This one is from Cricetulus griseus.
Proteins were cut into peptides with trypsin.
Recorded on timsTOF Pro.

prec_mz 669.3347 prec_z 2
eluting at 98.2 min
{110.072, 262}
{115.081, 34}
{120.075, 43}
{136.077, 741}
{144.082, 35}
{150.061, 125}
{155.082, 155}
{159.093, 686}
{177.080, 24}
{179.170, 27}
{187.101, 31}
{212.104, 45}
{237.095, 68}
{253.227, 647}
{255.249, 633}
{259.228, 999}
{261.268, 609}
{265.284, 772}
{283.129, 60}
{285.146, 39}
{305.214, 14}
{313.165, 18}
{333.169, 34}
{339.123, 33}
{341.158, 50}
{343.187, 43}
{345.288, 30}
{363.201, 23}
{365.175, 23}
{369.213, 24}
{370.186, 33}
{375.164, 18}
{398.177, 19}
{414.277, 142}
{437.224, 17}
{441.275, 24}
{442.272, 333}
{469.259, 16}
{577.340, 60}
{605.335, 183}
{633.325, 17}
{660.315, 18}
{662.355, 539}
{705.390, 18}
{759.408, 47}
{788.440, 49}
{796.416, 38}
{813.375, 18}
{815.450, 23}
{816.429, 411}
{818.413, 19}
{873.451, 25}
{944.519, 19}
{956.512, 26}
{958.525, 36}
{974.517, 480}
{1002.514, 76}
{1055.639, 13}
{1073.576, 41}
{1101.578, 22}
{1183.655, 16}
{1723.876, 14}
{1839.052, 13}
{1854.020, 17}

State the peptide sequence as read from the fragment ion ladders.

The neutral mass is 1336.655 Da for the 2+ precursor at m/z 669.3347.

b-ion ladder, read starting at the N-terminus, from a single proton (1.007):
b1 442.272: +441.265 = H with the terminal +304.21
b2 605.335: +163.063 = Y
b3 662.355: +57.020 = G
b4 759.408: +97.053 = P
b5 816.429: +57.021 = G
b6 1002.514: +186.085 = W
b7 1101.578: +99.064 = V
Subtract the last b ion from the whole peptide (MH+, less water): 218.07 = possibly A + M(+15.99), or M + S

Putting the steps together: (+304.21)-HYGPGWV<218.07>. This is not a full sequence.

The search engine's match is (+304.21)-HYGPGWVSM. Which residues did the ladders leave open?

- SM: calculated 218.073, observed 218.07
Calculated mass 1336.656 Da; observed 1336.655 Da.

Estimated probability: 0.99
Fragment annotation: 442.272 (b1), 605.335 (b2), 662.355 (b3), 759.408 (b4), 816.429 (b5), 1002.514 (b6), 1101.578 (b7), 414.277 (a1), 577.340 (a2), 788.440 (a5), 974.517 (a6), 1073.576 (a7), 155.082 (int. GP), 212.104 (int. GPG), 341.158 (int. PGW), 375.164 (int. YGPG), 110.072 (imm H), 136.077 (imm Y), 159.093 (imm W), 305.214 (tag ion)